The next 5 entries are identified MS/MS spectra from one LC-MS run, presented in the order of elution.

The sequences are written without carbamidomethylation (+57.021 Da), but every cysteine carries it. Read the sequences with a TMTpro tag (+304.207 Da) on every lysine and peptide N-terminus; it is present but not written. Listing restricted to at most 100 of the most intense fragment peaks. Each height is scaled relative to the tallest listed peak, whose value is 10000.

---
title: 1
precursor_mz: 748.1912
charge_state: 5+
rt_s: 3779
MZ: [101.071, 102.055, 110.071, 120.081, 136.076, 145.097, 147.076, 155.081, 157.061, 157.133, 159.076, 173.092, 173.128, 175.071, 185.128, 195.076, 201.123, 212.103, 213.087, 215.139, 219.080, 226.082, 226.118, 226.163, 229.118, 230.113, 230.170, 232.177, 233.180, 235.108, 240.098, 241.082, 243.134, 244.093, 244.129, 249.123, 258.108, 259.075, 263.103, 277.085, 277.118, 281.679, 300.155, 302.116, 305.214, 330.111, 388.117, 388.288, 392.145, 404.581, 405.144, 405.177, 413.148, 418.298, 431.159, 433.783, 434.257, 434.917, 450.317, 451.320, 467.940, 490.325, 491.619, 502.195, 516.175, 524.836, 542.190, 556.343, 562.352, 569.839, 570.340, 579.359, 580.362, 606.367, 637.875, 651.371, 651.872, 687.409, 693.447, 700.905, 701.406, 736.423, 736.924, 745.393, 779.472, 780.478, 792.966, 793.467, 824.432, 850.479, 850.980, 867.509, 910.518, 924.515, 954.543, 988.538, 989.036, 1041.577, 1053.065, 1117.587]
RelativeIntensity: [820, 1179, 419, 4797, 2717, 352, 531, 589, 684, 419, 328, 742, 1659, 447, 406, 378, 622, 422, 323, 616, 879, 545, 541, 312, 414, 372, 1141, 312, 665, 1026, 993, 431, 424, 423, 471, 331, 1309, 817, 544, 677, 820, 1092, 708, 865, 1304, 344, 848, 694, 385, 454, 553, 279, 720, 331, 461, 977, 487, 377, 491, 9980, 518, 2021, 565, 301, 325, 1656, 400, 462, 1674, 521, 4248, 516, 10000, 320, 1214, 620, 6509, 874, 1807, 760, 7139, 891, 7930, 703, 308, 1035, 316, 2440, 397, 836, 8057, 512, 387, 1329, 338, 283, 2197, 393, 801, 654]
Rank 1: EKLCYVALDFEQEM(ox)ATAASSSSLEK via the M+1 peak, secure
Assigned peaks:
Imm-Q: 101.07
Imm-E: 102.06
Imm-F: 120.08
Imm-Y: 136.08
int. AT-CO: 145.10
int. SS-CO: 147.08
int. AT-H2O: 155.08
int. SS-H2O: 157.06
int. AL-CO: 157.13
int. AS: 159.08
int. AT: 173.09
int. SL-CO: 173.13
int. SS: 175.07
int. AL: 185.13
int. SL: 201.12
int. AAS-H2O: 212.10
int. LE-CO: 215.14
int. M(ox)A: 219.08
int. ATA-H2O: 226.12
y1++: 226.16
int. LD: 229.12
int. AAS: 230.11
int. DF-CO: 235.11
int. EQ-H2O: 240.10
int. LE: 243.13
int. ATA: 244.13
int. FE-CO: 249.12
int. EQ: 258.11
int. EM(ox)-H2O: 259.08
int. DF: 263.10
int. EM(ox): 277.09
int. FE: 277.12
y2-H2O++: 281.68
int. ALD: 300.16
tag ion: 305.21
int. DFE: 392.15
int. QEM(ox): 405.14
int. FEQ: 405.18
b2++: 433.78
b1+: 434.26
y1+: 451.32
b3++: 490.33
y2-H2O+: 562.35
b4++: 570.34
y2+: 580.36
b5++: 651.87
y3+: 693.45
b6++: 701.41
b7++: 736.92
y4+: 780.48
b8++: 793.47
y5-NH3+: 850.48
b9++: 850.98
y5+: 867.51
b10++: 924.52
y6+: 954.54
b11++: 989.04
y7+: 1041.58
b12++: 1053.07
b13++: 1117.59

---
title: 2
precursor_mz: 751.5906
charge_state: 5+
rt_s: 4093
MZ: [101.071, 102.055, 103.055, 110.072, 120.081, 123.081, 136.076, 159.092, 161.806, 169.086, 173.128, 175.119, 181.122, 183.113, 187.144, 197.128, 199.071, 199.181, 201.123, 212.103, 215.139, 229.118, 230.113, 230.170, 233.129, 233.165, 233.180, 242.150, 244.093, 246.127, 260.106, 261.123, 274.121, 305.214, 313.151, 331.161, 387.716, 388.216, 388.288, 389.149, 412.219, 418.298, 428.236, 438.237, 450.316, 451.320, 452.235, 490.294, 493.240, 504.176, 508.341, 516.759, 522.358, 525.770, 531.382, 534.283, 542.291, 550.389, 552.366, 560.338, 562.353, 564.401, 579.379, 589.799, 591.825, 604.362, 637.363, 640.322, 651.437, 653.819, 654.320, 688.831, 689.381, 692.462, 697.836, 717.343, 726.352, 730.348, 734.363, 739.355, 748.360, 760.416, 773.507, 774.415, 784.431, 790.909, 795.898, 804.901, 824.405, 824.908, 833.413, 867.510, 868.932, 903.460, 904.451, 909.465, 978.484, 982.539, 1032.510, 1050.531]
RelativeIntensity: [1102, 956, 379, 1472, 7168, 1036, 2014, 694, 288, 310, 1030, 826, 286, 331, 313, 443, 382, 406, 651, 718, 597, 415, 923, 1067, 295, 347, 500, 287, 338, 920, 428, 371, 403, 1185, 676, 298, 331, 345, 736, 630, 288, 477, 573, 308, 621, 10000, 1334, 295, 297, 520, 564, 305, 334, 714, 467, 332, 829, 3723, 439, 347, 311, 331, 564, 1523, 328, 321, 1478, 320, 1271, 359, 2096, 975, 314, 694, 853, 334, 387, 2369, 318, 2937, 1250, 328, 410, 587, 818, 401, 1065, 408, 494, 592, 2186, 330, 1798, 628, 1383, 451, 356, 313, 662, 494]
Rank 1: GQFHEFQESTIGAAFLTQTVCLDDTTVK via the M+2 peak, secure
Assigned peaks:
Imm-Q: 101.07
Imm-E: 102.06
Imm-H: 110.07
Imm-F: 120.08
int. TV-CO: 173.13
int. TV-H2O: 183.11
int. TI-CO: 187.14
int. TI-H2O: 197.13
int. TV: 201.12
int. TQ-H2O: 212.10
int. TI: 215.14
int. LD: 229.12
int. TQ: 230.11
int. IGA: 242.15
int. CL-CO: 246.13
int. VC: 260.11
int. CL: 274.12
tag ion: 305.21
int. TQT-H2O: 313.15
int. TQT: 331.16
b4++: 387.72
b4++ iso1: 388.22
int. CLD: 389.15
y1+: 451.32
b5++: 452.24
b2+: 490.29
int. CLDD: 504.18
b6-H2O++: 516.76
b6++: 525.77
y2+: 550.39
b7++: 589.80
b3+: 637.36
y3+: 651.44
b8++: 654.32
b9-H2O++: 688.83
b9++: 697.84
b10-H2O++: 739.36
b10++: 748.36
b4+: 774.42
b11-H2O++: 795.90
b11++: 804.90
b12-H2O++: 824.41
b12-H2O++ iso1: 824.91
b12++: 833.41
y5+: 867.51
b13++: 868.93
b5+: 903.46
b14++: 904.45
y6+: 982.54
b6+: 1050.53

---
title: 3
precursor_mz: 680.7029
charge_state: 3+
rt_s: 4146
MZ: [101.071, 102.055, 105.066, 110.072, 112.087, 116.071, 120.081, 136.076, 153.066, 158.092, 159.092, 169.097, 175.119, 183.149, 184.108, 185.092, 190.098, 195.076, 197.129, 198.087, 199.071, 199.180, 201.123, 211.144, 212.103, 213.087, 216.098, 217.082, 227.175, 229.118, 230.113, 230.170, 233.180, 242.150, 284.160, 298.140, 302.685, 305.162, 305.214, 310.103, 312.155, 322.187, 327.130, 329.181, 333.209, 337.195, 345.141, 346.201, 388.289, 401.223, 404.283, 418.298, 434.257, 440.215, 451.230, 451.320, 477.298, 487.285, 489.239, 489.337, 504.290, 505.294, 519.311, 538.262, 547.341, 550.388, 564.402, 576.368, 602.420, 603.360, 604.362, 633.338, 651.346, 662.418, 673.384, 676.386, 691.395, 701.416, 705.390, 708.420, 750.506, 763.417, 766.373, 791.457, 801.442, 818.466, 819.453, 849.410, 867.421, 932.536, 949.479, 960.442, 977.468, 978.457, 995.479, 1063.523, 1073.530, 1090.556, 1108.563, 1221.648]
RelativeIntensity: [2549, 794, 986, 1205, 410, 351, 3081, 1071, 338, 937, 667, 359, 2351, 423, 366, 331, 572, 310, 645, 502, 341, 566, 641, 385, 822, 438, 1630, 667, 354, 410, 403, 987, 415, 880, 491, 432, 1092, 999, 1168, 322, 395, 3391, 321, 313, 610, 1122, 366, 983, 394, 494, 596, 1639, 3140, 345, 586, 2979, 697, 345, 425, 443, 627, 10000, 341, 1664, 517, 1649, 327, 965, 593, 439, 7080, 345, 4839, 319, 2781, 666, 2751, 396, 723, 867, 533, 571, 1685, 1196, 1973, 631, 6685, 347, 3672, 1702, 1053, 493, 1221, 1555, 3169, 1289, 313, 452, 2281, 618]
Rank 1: EAVSQLLQTDLSEFR, secure
Assigned peaks:
Imm-Q: 101.07
Imm-E: 102.06
Imm-R-NH3: 112.09
Imm-F: 120.08
y1-NH3+: 158.09
y1+: 175.12
int. SQ-H2O: 198.09
int. TD-H2O: 199.07
int. LL-CO: 199.18
int. LS: 201.12
int. QT-H2O: 212.10
int. SQ: 216.10
int. TD: 217.08
int. LL: 227.18
int. DL: 229.12
int. QT: 230.11
int. QL: 242.15
y2-NH3+: 305.16
tag ion: 305.21
y2+: 322.19
int. QTD-H2O: 327.13
int. SQL: 329.18
int. QTD: 345.14
b1+: 434.26
y3+: 451.23
a2+: 477.30
b2-H2O+: 487.29
y8-H2O++: 489.24
b2+: 505.29
y4+: 538.26
a3+: 576.37
b3+: 604.36
y5-H2O+: 633.34
y5+: 651.35
b4-H2O+: 673.38
b4+: 691.40
y6+: 766.37
a5+: 791.46
b5-H2O+: 801.44
b5+: 819.45
y7-H2O+: 849.41
y7+: 867.42
b6+: 932.54
y8-H2O+: 977.47
y8-NH3+: 978.46
y8+: 995.48
y9-H2O+: 1090.56
y9+: 1108.56
y10+: 1221.65

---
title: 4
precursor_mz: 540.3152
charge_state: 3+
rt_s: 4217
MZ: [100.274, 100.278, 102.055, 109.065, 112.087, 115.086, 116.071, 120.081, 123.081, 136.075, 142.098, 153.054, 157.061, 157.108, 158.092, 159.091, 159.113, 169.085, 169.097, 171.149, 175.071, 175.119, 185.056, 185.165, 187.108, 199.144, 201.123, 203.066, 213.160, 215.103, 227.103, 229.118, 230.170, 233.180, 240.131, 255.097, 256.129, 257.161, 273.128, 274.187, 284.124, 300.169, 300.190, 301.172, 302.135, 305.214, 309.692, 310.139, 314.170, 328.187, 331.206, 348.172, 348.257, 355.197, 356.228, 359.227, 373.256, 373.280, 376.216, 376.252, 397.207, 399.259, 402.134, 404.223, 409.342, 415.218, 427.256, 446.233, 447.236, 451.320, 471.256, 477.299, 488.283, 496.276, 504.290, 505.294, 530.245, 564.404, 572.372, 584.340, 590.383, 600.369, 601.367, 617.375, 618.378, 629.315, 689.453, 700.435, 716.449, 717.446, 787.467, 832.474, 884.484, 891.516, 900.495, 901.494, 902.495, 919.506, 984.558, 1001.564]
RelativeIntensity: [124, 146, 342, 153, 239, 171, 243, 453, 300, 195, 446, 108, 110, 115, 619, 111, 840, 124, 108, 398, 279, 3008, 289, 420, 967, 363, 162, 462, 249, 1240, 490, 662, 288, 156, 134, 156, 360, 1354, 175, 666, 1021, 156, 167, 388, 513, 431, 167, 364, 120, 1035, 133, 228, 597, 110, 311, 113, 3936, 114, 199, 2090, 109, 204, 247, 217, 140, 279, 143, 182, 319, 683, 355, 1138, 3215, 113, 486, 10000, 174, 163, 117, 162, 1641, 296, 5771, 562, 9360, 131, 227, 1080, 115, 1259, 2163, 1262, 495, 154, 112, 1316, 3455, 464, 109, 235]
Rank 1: AELVDSVLDVVR, secure
Assigned peaks:
Imm-E: 102.06
Imm-R-NH3: 112.09
y1-H2O+: 157.11
y1-NH3+: 158.09
int. SV-CO: 159.11
int. SV-H2O: 169.10
int. VV-CO: 171.15
int. DS-CO: 175.07
y1+: 175.12
int. DS-H2O: 185.06
int. LV-CO: 185.17
int. SV: 187.11
int. VV: 199.14
int. LD-CO: 201.12
int. DS: 203.07
int. LV: 213.16
int. VD: 215.10
int. LD: 229.12
y2-NH3+: 257.16
y2+: 274.19
int. VDS-H2O: 284.12
int. SVL: 300.19
int. VDS: 302.14
tag ion: 305.21
int. DVV: 314.17
int. LVD: 328.19
a1+: 348.26
y3-NH3+: 356.23
y3+: 373.26
b1+: 376.25
int. LVDS: 415.22
int. VLDV: 427.26
y4-NH3+: 471.26
a2+: 477.30
y4+: 488.28
b2+: 505.29
y5-NH3+: 584.34
a3+: 590.38
b3-H2O+: 600.37
y5+: 601.37
b3+: 618.38
a4+: 689.45
y6+: 700.44
b4+: 717.45
y7+: 787.47
b5+: 832.47
y8-H2O+: 884.48
a6+: 891.52
b6-H2O+: 901.49
y8+: 902.50
b6+: 919.51
y9+: 1001.56

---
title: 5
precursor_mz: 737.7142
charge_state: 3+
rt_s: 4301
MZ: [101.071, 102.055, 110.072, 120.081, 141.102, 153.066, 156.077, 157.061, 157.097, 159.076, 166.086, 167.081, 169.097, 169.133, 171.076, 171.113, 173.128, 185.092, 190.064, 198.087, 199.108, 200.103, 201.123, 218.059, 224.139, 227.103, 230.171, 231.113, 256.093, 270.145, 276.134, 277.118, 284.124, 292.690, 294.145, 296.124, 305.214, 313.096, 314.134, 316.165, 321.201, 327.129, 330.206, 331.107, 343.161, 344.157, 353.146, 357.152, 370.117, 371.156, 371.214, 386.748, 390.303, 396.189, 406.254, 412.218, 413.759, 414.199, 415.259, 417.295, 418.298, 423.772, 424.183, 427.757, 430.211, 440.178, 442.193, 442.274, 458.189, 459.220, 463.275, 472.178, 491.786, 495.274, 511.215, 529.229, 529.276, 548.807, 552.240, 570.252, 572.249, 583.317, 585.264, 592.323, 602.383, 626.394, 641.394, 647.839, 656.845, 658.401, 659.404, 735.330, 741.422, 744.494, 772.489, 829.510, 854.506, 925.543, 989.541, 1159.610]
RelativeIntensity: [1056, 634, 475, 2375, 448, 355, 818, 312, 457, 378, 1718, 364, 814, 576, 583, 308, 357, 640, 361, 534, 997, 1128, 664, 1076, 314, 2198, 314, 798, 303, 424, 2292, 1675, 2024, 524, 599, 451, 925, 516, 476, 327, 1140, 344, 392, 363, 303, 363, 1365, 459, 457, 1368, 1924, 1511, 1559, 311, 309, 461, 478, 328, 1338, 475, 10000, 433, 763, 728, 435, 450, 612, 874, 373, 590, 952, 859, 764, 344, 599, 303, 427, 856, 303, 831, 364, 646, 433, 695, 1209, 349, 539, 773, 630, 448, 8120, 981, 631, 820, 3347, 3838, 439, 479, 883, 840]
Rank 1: LPSGLGCSTVLSPEGSAQF, secure
Assigned peaks:
Imm-Q: 101.07
Imm-E: 102.06
Imm-F: 120.08
y1+: 166.09
y2-H2O+: 276.13
y2-NH3+: 277.12
int. PEG: 284.12
y2+: 294.15
int. SPE-H2O: 296.12
tag ion: 305.21
int. SPE: 314.13
int. GSAQ: 344.16
int. SPEG: 371.16
a1+: 390.30
int. PSGLG: 412.22
b1+: 418.30
int. PEGSA: 442.19
int. PEGSAQ: 570.25
int. PSGLGC: 572.25
b3+: 602.38
b4-H2O+: 641.39
b4+: 659.40
y7+: 735.33
a5+: 744.49
b5+: 772.49
b6+: 829.51
b7+: 989.54
b9-H2O+: 1159.61

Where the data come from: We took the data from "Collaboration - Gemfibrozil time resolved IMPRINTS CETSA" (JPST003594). Species: Homo sapiens. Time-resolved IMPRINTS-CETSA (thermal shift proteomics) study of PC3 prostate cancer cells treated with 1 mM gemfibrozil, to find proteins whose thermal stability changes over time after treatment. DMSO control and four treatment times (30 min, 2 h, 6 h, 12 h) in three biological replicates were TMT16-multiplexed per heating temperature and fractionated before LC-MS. Experimental condition: strain: PC3; fraction: 12. Digestion enzyme: trypsin. The peptide ions were fragmented by HCD; the mass spectrometer was Q Exactive.